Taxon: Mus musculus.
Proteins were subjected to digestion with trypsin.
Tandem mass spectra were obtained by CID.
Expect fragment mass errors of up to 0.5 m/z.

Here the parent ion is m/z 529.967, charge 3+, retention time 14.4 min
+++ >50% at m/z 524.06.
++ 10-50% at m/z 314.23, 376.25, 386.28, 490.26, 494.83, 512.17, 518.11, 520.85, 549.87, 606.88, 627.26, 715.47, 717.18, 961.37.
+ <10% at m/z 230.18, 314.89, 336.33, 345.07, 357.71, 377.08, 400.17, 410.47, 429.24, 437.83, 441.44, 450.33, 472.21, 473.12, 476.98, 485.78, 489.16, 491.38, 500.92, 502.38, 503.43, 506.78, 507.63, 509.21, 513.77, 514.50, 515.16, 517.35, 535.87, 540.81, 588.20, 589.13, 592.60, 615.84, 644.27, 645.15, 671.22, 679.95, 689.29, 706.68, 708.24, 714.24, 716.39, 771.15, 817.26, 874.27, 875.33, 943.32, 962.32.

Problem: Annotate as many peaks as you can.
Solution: p-H2O(3+) = 524.06; y2 = 490.26; b10(2+) = 606.88; y3(2+) = 314.23; y1 = 376.25; b9(2+) = 549.87; b8 = 961.37; y3 = 627.26; y5(2+) = 386.28; b4 = 588.20; b9-H2O(2+) = 540.81; b5 = 689.29; b6 = 817.26; y4(2+) = 357.71; b7 = 874.27; b3 = 489.16; y2 isotope = 491.38; y2-NH3 = 473.12; y6(2+) = 450.33; y10(2+) = 644.27; b5(2+) = 345.07; b8 isotope = 962.32; y4 = 714.24; b4 isotope = 589.13; y1 isotope = 377.08; b7 isotope = 875.33

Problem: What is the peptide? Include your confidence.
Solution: (tmt)-ASTVTQGSHNK(tmt)
Posterior probability: 0.99
Other possibilities: n/a

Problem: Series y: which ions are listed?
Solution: y1, y2, y3, y4, y5, y6 and y10.

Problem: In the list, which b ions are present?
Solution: b3, b4, b5, b6, b7, b8, b9 and b10.